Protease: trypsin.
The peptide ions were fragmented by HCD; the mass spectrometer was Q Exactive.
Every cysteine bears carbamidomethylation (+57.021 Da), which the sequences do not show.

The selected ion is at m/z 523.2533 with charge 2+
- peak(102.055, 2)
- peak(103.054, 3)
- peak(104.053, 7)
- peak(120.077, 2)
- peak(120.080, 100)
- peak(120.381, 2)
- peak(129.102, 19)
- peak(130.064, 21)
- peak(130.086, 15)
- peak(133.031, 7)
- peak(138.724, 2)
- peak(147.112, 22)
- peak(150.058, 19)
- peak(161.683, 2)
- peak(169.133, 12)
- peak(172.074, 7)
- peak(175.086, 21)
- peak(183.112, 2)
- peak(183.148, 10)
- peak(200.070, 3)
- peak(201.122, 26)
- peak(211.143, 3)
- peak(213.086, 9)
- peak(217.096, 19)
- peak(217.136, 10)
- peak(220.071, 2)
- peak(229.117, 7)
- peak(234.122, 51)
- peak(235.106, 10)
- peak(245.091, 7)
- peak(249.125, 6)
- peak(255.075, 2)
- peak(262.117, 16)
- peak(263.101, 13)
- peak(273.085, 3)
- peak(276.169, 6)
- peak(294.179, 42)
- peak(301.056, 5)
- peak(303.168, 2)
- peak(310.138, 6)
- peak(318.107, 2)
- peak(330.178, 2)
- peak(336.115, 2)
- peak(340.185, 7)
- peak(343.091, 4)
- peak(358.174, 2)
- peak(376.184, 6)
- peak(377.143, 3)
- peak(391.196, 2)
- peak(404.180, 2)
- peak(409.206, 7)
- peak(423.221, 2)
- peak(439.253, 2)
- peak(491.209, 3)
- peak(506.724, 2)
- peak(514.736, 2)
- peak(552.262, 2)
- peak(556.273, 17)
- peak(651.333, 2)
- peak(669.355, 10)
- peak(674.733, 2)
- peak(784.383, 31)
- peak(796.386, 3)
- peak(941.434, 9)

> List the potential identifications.
NFDIFDFK (confidence 0.99)

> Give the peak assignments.
120.080 is imm F, 129.102 is y1-H2O, 130.086 is y1-NH3, 147.112 is y1, 201.122 is int. DI-CO, 229.117 is int. DI, 234.122 is a2, 235.106 is int. FD-CO, 245.091 is b2-NH3, 262.117 is b2, 263.101 is int. FD, 276.169 is y2-H2O, 294.179 is y2, 376.184 is int. FDI, 377.143 is b3, 391.196 is y3-H2O, 409.206 is y3, 491.209 is int. DIFD, 514.736 is parent-NH3++, 556.273 is y4, 669.355 is y5, 784.383 is y6